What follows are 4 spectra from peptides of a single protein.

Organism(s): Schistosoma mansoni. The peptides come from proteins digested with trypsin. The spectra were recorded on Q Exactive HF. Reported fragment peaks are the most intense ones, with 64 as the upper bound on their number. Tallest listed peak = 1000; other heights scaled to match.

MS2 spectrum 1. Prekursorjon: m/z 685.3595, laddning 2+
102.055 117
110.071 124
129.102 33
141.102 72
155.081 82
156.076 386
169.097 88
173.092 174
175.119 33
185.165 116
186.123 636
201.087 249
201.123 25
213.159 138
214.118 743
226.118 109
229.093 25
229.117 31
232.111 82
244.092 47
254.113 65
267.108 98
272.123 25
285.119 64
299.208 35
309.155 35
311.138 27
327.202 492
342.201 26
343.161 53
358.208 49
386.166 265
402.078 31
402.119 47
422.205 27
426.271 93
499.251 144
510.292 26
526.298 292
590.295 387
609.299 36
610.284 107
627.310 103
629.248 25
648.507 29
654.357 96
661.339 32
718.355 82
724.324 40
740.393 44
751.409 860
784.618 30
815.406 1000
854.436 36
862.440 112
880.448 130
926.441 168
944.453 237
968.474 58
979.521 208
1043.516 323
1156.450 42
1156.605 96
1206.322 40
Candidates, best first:
  NVIVEPGAPAM(ox)GAK, near certain
Assigned peaks:
  422.205 y4
  590.295 y6
  661.339 y7
  718.355 y8
  815.406 y9
  944.453 y10
  1043.516 y11
  1156.605 y12
  214.118 b2
  327.202 b3
  426.271 b4
  129.102 y1-H2O
  201.123 y2-NH3
  358.208 y4-CH4SO
  526.298 y6-CH4SO
  654.357 y8-CH4SO
  751.409 y9-CH4SO
  880.448 y10-CH4SO
  926.441 y10-H2O
  979.521 y11-CH4SO
  186.123 a2
  299.208 a3
  141.102 int(AP-CO)
  155.081 int(PG)
  169.097 int(AP)
  185.165 int(VI-CO)
  213.159 int(VI)
  226.118 int(PGA)
  229.117 int(VE)
  342.201 int(IVE)
  102.055 imm E

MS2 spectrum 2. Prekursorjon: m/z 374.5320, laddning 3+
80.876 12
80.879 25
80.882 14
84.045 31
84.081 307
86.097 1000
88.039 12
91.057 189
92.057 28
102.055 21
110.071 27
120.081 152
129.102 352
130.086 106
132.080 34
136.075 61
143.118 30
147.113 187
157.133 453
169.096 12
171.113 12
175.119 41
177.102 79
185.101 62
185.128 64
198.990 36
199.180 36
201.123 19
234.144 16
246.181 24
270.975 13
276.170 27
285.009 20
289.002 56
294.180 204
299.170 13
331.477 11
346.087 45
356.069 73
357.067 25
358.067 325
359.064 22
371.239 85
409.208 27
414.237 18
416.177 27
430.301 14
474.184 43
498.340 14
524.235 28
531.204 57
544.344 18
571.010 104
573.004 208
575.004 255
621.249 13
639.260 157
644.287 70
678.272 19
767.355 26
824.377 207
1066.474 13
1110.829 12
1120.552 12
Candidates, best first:
  AILGKDDDFK, near certain
Assigned peaks:
  147.113 y1
  294.180 y2
  409.208 y3
  524.235 y4
  639.260 y5
  767.355 y6
  824.377 y7
  185.128 b2
  129.102 y1-H2O
  130.086 y1-NH3
  276.170 y2-H2O
  621.249 y5-H2O
  157.133 a2
  143.118 int(LG-CO)
  171.113 int(LG)
  346.087 int(DDD)
  414.237 int(LGKD)
  416.177 int(GKDD)
  474.184 int(KDDD)
  84.081 imm K-NH3
  86.097 imm L/I
  88.039 imm D
  120.081 imm F

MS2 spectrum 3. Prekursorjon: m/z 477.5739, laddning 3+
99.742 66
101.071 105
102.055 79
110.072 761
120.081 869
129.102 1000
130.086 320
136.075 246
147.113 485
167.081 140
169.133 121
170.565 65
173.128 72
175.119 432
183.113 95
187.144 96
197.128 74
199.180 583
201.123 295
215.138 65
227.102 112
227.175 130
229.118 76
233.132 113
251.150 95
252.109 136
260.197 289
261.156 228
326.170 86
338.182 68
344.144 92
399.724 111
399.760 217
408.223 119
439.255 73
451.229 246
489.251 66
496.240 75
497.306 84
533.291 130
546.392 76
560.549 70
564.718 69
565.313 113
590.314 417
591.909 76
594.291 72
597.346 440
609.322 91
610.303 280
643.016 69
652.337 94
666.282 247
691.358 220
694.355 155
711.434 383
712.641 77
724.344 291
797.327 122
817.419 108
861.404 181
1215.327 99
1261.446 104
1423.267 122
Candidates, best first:
  ILDDIHNAMFNK, near certain
Assigned peaks:
  147.113 y1
  261.156 y2
  408.223 y3
  610.303 y5
  724.344 y6
  861.404 y7
  227.175 b2
  129.102 y1-H2O
  130.086 y1-NH3
  199.180 a2
  344.144 int(LDD)
  110.072 imm H
  120.081 imm F

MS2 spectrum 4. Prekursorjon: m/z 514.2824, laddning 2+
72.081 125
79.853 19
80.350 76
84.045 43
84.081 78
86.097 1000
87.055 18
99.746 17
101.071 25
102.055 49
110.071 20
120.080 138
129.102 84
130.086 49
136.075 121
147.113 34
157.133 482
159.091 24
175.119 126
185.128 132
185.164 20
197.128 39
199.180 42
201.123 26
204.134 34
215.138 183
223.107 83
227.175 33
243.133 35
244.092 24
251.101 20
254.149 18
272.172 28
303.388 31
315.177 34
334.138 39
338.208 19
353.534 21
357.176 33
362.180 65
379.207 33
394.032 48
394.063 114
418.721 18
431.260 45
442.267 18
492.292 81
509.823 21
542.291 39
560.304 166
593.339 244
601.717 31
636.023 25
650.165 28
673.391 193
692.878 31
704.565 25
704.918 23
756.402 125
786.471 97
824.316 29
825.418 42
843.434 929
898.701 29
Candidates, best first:
  AISYTLFGR, near certain
Assigned peaks:
  175.119 y1
  379.207 y3
  492.292 y4
  593.339 y5
  756.402 y6
  843.434 y7
  185.128 b2
  362.180 y3-NH3
  825.418 y7-H2O
  254.149 b3-H2O
  157.133 a2
  197.128 int(TL-H2O)
  201.123 int(IS)
  215.138 int(TL)
  223.107 int(SY-CO)
  251.101 int(SY)
  86.097 imm L/I
  120.080 imm F
  136.075 imm Y
Another precursor seems to contribute: ELLLENLGK (2+, m/z 514.80): y1 147.113, y2 204.134, b2 243.133, y4 431.260, y5 560.304, y6 673.391, y7 786.471

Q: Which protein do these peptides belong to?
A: Proline--tRNA ligase (A0A3Q0KMZ1).

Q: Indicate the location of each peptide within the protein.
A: AILGKDDDFK (630-639), ILDDIHNAMFNK (1228-1239), NVIVEPGAPAMGAK (1288-1301), AISYTLFGR (1336-1344).

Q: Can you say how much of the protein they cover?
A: That is 45 of 1346 residues, so 3%.